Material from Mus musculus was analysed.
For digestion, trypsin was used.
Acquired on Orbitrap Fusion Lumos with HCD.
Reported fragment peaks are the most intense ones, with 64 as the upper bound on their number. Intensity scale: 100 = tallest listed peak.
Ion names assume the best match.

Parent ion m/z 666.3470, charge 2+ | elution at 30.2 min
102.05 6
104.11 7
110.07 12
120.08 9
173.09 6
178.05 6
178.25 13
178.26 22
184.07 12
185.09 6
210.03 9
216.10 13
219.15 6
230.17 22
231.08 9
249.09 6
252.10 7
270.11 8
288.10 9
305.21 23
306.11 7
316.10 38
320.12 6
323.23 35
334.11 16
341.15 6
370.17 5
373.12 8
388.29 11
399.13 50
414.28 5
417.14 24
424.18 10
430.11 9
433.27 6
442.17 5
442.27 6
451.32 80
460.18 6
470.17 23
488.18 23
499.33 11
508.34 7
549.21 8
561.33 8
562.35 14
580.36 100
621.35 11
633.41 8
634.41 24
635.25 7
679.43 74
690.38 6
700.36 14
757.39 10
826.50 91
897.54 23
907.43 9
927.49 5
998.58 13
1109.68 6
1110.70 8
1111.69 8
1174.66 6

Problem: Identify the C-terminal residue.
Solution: That is lysine (K).

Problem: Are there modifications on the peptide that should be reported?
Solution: Yes. Reportable: oxidation on M3 and a TMTpro tag on K9.

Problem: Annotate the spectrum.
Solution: 451.32 is y1+, 580.36 is y2+, 679.43 is y3+, 826.50 is y4+, 897.54 is y5+, 998.58 is y6+, 334.11 is b3+, 562.35 is y2-H2O+, 270.11 is b3-CH4SO+, 316.10 is b3-H2O+, 417.14 is b4-H2O+, 488.18 is b5-H2O+, 635.25 is b6-H2O+, 102.05 is a1+, 306.11 is a3+, 173.09 is internal-TA, 231.08 is internal-M(ox)T-H2O, 249.09 is internal-M(ox)T, 120.08 is F immonium, 305.21 is intact tag

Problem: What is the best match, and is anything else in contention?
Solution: {"EGM(ox)TAFVEK(tmtpro)": "almost certain, 99%"}

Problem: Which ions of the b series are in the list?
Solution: b3.

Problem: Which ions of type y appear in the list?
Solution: y1, y2, y3, y4, y5 and y6.

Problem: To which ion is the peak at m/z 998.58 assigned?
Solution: It is y6+ at m/z 998.58: the last 6 residues (TAFVEK), charge 1+.